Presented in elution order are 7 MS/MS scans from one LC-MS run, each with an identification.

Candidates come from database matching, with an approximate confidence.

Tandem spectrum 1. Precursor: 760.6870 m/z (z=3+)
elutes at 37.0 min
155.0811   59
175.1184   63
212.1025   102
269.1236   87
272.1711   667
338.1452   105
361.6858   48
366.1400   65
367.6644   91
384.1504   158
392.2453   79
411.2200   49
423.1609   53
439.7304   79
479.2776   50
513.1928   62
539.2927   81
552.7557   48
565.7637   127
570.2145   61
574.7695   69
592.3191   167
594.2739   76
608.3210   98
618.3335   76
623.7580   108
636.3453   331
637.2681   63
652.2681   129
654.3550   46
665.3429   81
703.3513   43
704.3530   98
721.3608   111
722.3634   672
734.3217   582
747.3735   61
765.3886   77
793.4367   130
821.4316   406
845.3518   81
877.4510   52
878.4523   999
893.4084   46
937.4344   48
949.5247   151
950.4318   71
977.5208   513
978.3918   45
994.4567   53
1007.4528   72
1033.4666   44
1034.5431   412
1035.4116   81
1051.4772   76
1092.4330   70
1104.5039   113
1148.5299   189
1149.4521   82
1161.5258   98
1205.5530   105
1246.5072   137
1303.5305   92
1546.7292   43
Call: (tmtpro)-SSEGGVGVGPGGGDEPPTS(ph)PR (confidence 95%)
Mass error: -0.0 ppm
Annotation:
155.0811   59 <int. GP>
175.1184   63 <y1>
212.1025   102 <int. GPG>
269.1236   87 <int. GPGG>
272.1711   667 <y2>
338.1452   105 <n/a>
361.6858   48 <n/a>
366.1400   65 <n/a>
367.6644   91 <y6++>
384.1504   158 <int. PGGGD>
392.2453   79 <b1>
411.2200   49 <n/a>
423.1609   53 <n/a>
439.7304   79 <n/a>
479.2776   50 <b2>
513.1928   62 <int. PGGGDE>
539.2927   81 <y5-H3PO4>
552.7557   48 <n/a>
565.7637   127 <n/a>
570.2145   61 <n/a>
574.7695   69 <y12-H3PO4++>
592.3191   167 <n/a>
594.2739   76 <n/a>
608.3210   98 <b3>
618.3335   76 <n/a>
623.7580   108 <y12++>
636.3453   331 <y6-H3PO4>
637.2681   63 <y5>
652.2681   129 <y13++>
654.3550   46 <n/a>
665.3429   81 <b4>
703.3513   43 <n/a>
704.3530   98 <b5-H2O>
721.3608   111 <n/a>
722.3634   672 <b5>
734.3217   582 <y6>
747.3735   61 <n/a>
765.3886   77 <y7-H3PO4>
793.4367   130 <a6>
821.4316   406 <b6>
845.3518   81 <y7-H2O>
877.4510   52 <n/a>
878.4523   999 <b7>
893.4084   46 <n/a>
937.4344   48 <y9-H3PO4>
949.5247   151 <a8>
950.4318   71 <n/a>
977.5208   513 <b8>
978.3918   45 <y8>
994.4567   53 <y10-H3PO4>
1007.4528   72 <n/a>
1033.4666   44 <n/a>
1034.5431   412 <b9>
1035.4116   81 <y9>
1051.4772   76 <y11-H3PO4>
1092.4330   70 <y10>
1104.5039   113 <n/a>
1148.5299   189 <y12-H3PO4>
1149.4521   82 <y11>
1161.5258   98 <n/a>
1205.5530   105 <y13-H3PO4>
1246.5072   137 <y12>
1303.5305   92 <y13>
1546.7292   43 <b15>

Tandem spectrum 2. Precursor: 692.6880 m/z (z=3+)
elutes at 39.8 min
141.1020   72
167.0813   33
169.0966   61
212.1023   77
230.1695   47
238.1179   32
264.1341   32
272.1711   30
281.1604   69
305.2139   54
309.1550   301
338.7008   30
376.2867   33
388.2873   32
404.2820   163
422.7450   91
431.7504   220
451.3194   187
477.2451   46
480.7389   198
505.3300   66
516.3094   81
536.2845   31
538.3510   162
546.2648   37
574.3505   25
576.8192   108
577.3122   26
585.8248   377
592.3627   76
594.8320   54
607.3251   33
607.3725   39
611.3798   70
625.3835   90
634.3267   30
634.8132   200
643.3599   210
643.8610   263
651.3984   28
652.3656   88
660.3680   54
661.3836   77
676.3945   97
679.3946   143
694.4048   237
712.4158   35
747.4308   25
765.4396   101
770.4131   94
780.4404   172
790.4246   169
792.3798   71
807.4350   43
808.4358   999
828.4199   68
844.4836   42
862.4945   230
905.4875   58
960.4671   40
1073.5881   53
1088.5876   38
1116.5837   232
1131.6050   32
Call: (tmtpro)-VTSSEPPNPAS(ph)SSK(tmtpro) (confidence 90%); else (tmtpro)-VTSSEPPNPASS(ph)SK(tmtpro) (confidence 5%)
Same sequence; the site is what is uncertain.
Mass error: -0.5 ppm
Annotation, assuming the first:
141.1020   72 <int. PA-CO>
167.0813   33 <n/a>
169.0966   61 <int. PA>
212.1023   77 <int. PN>
230.1695   47 <n/a>
238.1179   32 <n/a>
264.1341   32 <n/a>
272.1711   30 <n/a>
281.1604   69 <n/a>
305.2139   54 <tag ion>
309.1550   301 <int. PPN>
338.7008   30 <n/a>
376.2867   33 <a1>
388.2873   32 <n/a>
404.2820   163 <b1>
422.7450   91 <n/a>
431.7504   220 <y6-H3PO4++>
451.3194   187 <y1>
477.2451   46 <int. PPNPA>
480.7389   198 <y6++>
505.3300   66 <b2>
516.3094   81 <n/a>
536.2845   31 <n/a>
538.3510   162 <y2>
546.2648   37 <n/a>
574.3505   25 <b3-H2O>
576.8192   108 <n/a>
577.3122   26 <n/a>
585.8248   377 <y9-H3PO4++>
592.3627   76 <b3>
594.8320   54 <n/a>
607.3251   33 <n/a>
607.3725   39 <y3-H2O>
611.3798   70 <n/a>
625.3835   90 <y3>
634.3267   30 <n/a>
634.8132   200 <y9++>
643.3599   210 <n/a>
643.8610   263 <n/a>
651.3984   28 <a4>
652.3656   88 <n/a>
660.3680   54 <n/a>
661.3836   77 <b4-H2O>
676.3945   97 <n/a>
679.3946   143 <b4>
694.4048   237 <y4-H3PO4>
712.4158   35 <n/a>
747.4308   25 <n/a>
765.4396   101 <y5-H3PO4>
770.4131   94 <n/a>
780.4404   172 <a5>
790.4246   169 <b5-H2O>
792.3798   71 <y4>
807.4350   43 <n/a>
808.4358   999 <b5>
828.4199   68 <n/a>
844.4836   42 <n/a>
862.4945   230 <y6-H3PO4>
905.4875   58 <b6>
960.4671   40 <y6>
1073.5881   53 <y8-H3PO4>
1088.5876   38 <a8>
1116.5837   232 <b8>
1131.6050   32 <n/a>

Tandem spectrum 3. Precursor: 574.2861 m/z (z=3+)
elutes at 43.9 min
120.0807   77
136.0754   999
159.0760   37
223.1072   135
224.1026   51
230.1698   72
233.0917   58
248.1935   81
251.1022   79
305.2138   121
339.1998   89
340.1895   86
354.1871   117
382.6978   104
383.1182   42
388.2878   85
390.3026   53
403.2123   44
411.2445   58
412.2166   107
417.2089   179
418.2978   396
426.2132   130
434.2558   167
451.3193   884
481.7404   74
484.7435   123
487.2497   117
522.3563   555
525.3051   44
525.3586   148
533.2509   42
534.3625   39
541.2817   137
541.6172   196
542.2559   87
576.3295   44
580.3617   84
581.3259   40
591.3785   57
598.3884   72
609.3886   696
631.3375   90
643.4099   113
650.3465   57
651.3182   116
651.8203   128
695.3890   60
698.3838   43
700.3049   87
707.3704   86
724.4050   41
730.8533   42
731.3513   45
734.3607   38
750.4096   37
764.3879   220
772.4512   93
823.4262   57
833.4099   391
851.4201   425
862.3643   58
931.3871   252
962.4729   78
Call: (tmtpro)-EFS(ph)GGSYSAK(tmtpro) (confidence 99%)
Mass error: -0.1 ppm
Annotation:
120.0807   77 <imm(F)>
136.0754   999 <imm(Y)>
159.0760   37 <int. SA>
223.1072   135 <int. SY-CO>
224.1026   51 <n/a>
230.1698   72 <n/a>
233.0917   58 <int. SY-H2O>
248.1935   81 <n/a>
251.1022   79 <int. SY>
305.2138   121 <tag ion>
339.1998   89 <n/a>
340.1895   86 <n/a>
354.1871   117 <n/a>
382.6978   104 <n/a>
383.1182   42 <n/a>
388.2878   85 <n/a>
390.3026   53 <n/a>
403.2123   44 <n/a>
411.2445   58 <n/a>
412.2166   107 <n/a>
417.2089   179 <n/a>
418.2978   396 <n/a>
426.2132   130 <n/a>
434.2558   167 <b1>
451.3193   884 <y1>
481.7404   74 <n/a>
484.7435   123 <n/a>
487.2497   117 <n/a>
522.3563   555 <y2>
525.3051   44 <n/a>
525.3586   148 <n/a>
533.2509   42 <n/a>
534.3625   39 <n/a>
541.2817   137 <n/a>
541.6172   196 <n/a>
542.2559   87 <n/a>
576.3295   44 <n/a>
580.3617   84 <n/a>
581.3259   40 <b2>
591.3785   57 <y3-H2O>
598.3884   72 <n/a>
609.3886   696 <y3>
631.3375   90 <n/a>
643.4099   113 <n/a>
650.3465   57 <b3-H3PO4>
651.3182   116 <n/a>
651.8203   128 <n/a>
695.3890   60 <n/a>
698.3838   43 <n/a>
700.3049   87 <n/a>
707.3704   86 <b4-H3PO4>
724.4050   41 <n/a>
730.8533   42 <n/a>
731.3513   45 <n/a>
734.3607   38 <n/a>
750.4096   37 <n/a>
764.3879   220 <b5-H3PO4>
772.4512   93 <y4>
823.4262   57 <n/a>
833.4099   391 <n/a>
851.4201   425 <b6-H3PO4>
862.3643   58 <b5>
931.3871   252 <b6-H2O>
962.4729   78 <n/a>

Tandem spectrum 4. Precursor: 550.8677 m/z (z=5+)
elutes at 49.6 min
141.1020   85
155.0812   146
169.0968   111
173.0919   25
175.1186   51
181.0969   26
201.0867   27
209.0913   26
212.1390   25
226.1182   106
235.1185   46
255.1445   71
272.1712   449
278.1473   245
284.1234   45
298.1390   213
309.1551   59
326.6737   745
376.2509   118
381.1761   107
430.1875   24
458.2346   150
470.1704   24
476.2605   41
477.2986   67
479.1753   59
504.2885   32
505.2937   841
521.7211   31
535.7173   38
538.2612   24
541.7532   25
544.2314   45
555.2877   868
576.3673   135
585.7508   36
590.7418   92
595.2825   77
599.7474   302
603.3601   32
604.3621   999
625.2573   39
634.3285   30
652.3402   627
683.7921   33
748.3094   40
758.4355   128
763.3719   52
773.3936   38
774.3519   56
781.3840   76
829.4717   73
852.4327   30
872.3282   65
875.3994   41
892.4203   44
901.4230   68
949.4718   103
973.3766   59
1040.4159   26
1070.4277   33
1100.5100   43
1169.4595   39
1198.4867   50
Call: (tmtpro)-AEVPGATGGDS(ph)PHLQPAEPPGEPR (confidence 85%); else (tmtpro)-AEVPGAT(ph)GGDSPHLQPAEPPGEPR (confidence 10%)
Same sequence; the site is what is uncertain.
Mass error: -0.4 ppm
Annotation, assuming the first:
141.1020   85 <int. PA-CO>
155.0812   146 <int. PG>
169.0968   111 <int. PA>
173.0919   25 <int. AT>
175.1186   51 <y1>
181.0969   26 <n/a>
201.0867   27 <int. AE>
209.0913   26 <n/a>
212.1390   25 <n/a>
226.1182   106 <int. QP>
235.1185   46 <int. PH>
255.1445   71 <y2-NH3>
272.1712   449 <y2>
278.1473   245 <y5++>
284.1234   45 <int. PGE>
298.1390   213 <int. PAE>
309.1551   59 <n/a>
326.6737   745 <y6++>
376.2509   118 <b1>
381.1761   107 <int. EPPG>
430.1875   24 <n/a>
458.2346   150 <y4>
470.1704   24 <n/a>
476.2605   41 <int. PHLQ>
477.2986   67 <a2>
479.1753   59 <n/a>
504.2885   32 <n/a>
505.2937   841 <b2>
521.7211   31 <n/a>
535.7173   38 <n/a>
538.2612   24 <y5-NH3>
541.7532   25 <n/a>
544.2314   45 <n/a>
555.2877   868 <y5>
576.3673   135 <a3>
585.7508   36 <n/a>
590.7418   92 <n/a>
595.2825   77 <n/a>
599.7474   302 <n/a>
603.3601   32 <n/a>
604.3621   999 <b3>
625.2573   39 <n/a>
634.3285   30 <y6-H2O>
652.3402   627 <y6>
683.7921   33 <n/a>
748.3094   40 <n/a>
758.4355   128 <b5>
763.3719   52 <y7-H2O>
773.3936   38 <n/a>
774.3519   56 <n/a>
781.3840   76 <y7>
829.4717   73 <b6>
852.4327   30 <n/a>
872.3282   65 <n/a>
875.3994   41 <n/a>
892.4203   44 <b15-H2O++>
901.4230   68 <b15++>
949.4718   103 <y9>
973.3766   59 <n/a>
1040.4159   26 <n/a>
1070.4277   33 <n/a>
1100.5100   43 <n/a>
1169.4595   39 <n/a>
1198.4867   50 <n/a>

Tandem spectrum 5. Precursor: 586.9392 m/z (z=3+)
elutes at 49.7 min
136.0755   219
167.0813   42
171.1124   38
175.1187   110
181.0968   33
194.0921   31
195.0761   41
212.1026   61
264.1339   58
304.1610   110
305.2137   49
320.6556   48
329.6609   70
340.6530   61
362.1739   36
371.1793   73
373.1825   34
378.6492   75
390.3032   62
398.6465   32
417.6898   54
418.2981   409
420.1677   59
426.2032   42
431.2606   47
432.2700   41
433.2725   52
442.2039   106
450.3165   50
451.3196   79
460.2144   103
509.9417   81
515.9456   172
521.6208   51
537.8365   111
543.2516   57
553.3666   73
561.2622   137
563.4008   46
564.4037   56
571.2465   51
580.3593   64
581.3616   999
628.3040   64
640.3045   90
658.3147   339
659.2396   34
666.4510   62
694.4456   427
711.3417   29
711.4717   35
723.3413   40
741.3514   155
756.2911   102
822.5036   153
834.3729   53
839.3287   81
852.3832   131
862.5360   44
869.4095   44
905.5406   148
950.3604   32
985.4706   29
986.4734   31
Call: (tmtpro)-LYLQT(ph)PTSS(ph)ER (confidence 85%); else (tmtpro)-LYLQT(ph)PTS(ph)SER (confidence 15%)
Same sequence; the site is what is uncertain.
Mass error: -0.3 ppm
Annotation, assuming the first:
136.0755   219 <imm(Y)>
167.0813   42 <n/a>
171.1124   38 <n/a>
175.1187   110 <y1>
181.0968   33 <n/a>
194.0921   31 <n/a>
195.0761   41 <n/a>
212.1026   61 <n/a>
264.1339   58 <n/a>
304.1610   110 <y2>
305.2137   49 <tag ion>
320.6556   48 <n/a>
329.6609   70 <y6-H3PO4++>
340.6530   61 <n/a>
362.1739   36 <n/a>
371.1793   73 <n/a>
373.1825   34 <y3-H3PO4>
378.6492   75 <y6++>
390.3032   62 <a1>
398.6465   32 <n/a>
417.6898   54 <n/a>
418.2981   409 <b1>
420.1677   59 <y7-H3PO4++>
426.2032   42 <n/a>
431.2606   47 <n/a>
432.2700   41 <n/a>
433.2725   52 <n/a>
442.2039   106 <n/a>
450.3165   50 <n/a>
451.3196   79 <n/a>
460.2144   103 <y4-H3PO4>
509.9417   81 <n/a>
515.9456   172 <n/a>
521.6208   51 <n/a>
537.8365   111 <n/a>
543.2516   57 <n/a>
553.3666   73 <a2>
561.2622   137 <y5-H3PO4>
563.4008   46 <n/a>
564.4037   56 <n/a>
571.2465   51 <n/a>
580.3593   64 <n/a>
581.3616   999 <b2>
628.3040   64 <n/a>
640.3045   90 <n/a>
658.3147   339 <y6-H3PO4>
659.2396   34 <y5>
666.4510   62 <a3>
694.4456   427 <b3>
711.3417   29 <n/a>
711.4717   35 <n/a>
723.3413   40 <n/a>
741.3514   155 <n/a>
756.2911   102 <y6>
822.5036   153 <b4>
834.3729   53 <n/a>
839.3287   81 <y7-H3PO4>
852.3832   131 <n/a>
862.5360   44 <n/a>
869.4095   44 <n/a>
905.5406   148 <b5-H3PO4>
950.3604   32 <n/a>
985.4706   29 <n/a>
986.4734   31 <n/a>

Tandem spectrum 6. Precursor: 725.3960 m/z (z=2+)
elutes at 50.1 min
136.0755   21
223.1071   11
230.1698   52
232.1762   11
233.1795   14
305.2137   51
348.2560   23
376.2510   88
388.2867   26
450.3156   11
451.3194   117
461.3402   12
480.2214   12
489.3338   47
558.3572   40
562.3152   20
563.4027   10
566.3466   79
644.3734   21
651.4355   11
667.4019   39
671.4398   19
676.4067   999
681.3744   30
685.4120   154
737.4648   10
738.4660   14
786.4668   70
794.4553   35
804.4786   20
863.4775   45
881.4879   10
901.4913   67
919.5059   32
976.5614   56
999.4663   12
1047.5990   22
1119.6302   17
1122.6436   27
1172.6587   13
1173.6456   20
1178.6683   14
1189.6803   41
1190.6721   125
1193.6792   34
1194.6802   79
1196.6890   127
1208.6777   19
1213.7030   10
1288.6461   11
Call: (tmtpro)-ALS(ph)LDDK(tmtpro) (confidence 99%)
Mass error: +0.1 ppm
Annotation:
136.0755   21 <n/a>
223.1071   11 <n/a>
230.1698   52 <n/a>
232.1762   11 <n/a>
233.1795   14 <n/a>
305.2137   51 <tag ion>
348.2560   23 <a1>
376.2510   88 <b1>
388.2867   26 <n/a>
450.3156   11 <n/a>
451.3194   117 <y1>
461.3402   12 <a2>
480.2214   12 <n/a>
489.3338   47 <b2>
558.3572   40 <b3-H3PO4>
562.3152   20 <n/a>
563.4027   10 <n/a>
566.3466   79 <y2>
644.3734   21 <n/a>
651.4355   11 <n/a>
667.4019   39 <n/a>
671.4398   19 <b4-H3PO4>
676.4067   999 <p-H3PO4++>
681.3744   30 <y3>
685.4120   154 <n/a>
737.4648   10 <n/a>
738.4660   14 <n/a>
786.4668   70 <b5-H3PO4>
794.4553   35 <y4>
804.4786   20 <n/a>
863.4775   45 <y5-H3PO4>
881.4879   10 <n/a>
901.4913   67 <b6-H3PO4>
919.5059   32 <n/a>
976.5614   56 <y6-H3PO4>
999.4663   12 <b6>
1047.5990   22 <n/a>
1119.6302   17 <n/a>
1122.6436   27 <n/a>
1172.6587   13 <n/a>
1173.6456   20 <n/a>
1178.6683   14 <n/a>
1189.6803   41 <n/a>
1190.6721   125 <n/a>
1193.6792   34 <n/a>
1194.6802   79 <n/a>
1196.6890   127 <n/a>
1208.6777   19 <n/a>
1213.7030   10 <n/a>
1288.6461   11 <n/a>

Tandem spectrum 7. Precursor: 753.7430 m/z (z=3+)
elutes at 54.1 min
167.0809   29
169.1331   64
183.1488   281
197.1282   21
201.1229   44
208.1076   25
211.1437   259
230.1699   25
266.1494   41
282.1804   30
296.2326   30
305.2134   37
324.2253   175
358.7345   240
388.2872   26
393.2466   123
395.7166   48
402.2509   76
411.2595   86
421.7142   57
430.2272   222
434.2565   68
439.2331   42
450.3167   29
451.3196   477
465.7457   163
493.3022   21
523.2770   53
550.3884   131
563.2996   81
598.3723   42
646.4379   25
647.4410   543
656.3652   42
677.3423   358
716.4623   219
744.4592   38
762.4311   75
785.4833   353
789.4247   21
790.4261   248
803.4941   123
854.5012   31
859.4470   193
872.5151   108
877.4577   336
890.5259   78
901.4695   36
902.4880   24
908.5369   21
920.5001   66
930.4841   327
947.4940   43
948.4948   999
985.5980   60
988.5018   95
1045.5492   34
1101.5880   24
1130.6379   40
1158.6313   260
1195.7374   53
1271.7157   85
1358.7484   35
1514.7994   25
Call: (tmtpro)-EENISAPLISSS(ph)PVK(tmtpro) (confidence 99%)
Mass error: +0.7 ppm
Annotation:
167.0809   29 <n/a>
169.1331   64 <int. PV-CO>
183.1488   281 <int. PL-CO>
197.1282   21 <int. PV>
201.1229   44 <int. IS>
208.1076   25 <n/a>
211.1437   259 <int. PL>
230.1699   25 <n/a>
266.1494   41 <n/a>
282.1804   30 <int. APL>
296.2326   30 <n/a>
305.2134   37 <tag ion>
324.2253   175 <y3++>
358.7345   240 <y4-H3PO4++>
388.2872   26 <n/a>
393.2466   123 <n/a>
395.7166   48 <n/a>
402.2509   76 <y5-H3PO4++>
411.2595   86 <int. PLIS>
421.7142   57 <n/a>
430.2272   222 <n/a>
434.2565   68 <b1>
439.2331   42 <n/a>
450.3167   29 <n/a>
451.3196   477 <y1>
465.7457   163 <n/a>
493.3022   21 <n/a>
523.2770   53 <n/a>
550.3884   131 <y2>
563.2996   81 <b2>
598.3723   42 <n/a>
646.4379   25 <n/a>
647.4410   543 <y3>
656.3652   42 <y9++>
677.3423   358 <b3>
716.4623   219 <y4-H3PO4>
744.4592   38 <n/a>
762.4311   75 <a4>
785.4833   353 <n/a>
789.4247   21 <n/a>
790.4261   248 <b4>
803.4941   123 <y5-H3PO4>
854.5012   31 <n/a>
859.4470   193 <b5-H2O>
872.5151   108 <n/a>
877.4577   336 <b5>
890.5259   78 <y6-H3PO4>
901.4695   36 <y5>
902.4880   24 <n/a>
908.5369   21 <n/a>
920.5001   66 <a6>
930.4841   327 <b6-H2O>
947.4940   43 <n/a>
948.4948   999 <b6>
985.5980   60 <n/a>
988.5018   95 <y6>
1045.5492   34 <b7>
1101.5880   24 <y7>
1130.6379   40 <a8>
1158.6313   260 <b8>
1195.7374   53 <n/a>
1271.7157   85 <b9>
1358.7484   35 <b10>
1514.7994   25 <b12-H3PO4>

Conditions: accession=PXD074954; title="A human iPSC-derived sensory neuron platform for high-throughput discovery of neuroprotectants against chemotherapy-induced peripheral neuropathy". Sampled organism(s): Homo sapiens. Sample conditions: run type: fraction series; extract: Fe-NTA phosphopeptide enrichment; fraction: 8. Proteolysis was carried out with trypsin. Which instrument and fragmentation? Orbitrap Ascend and HCD.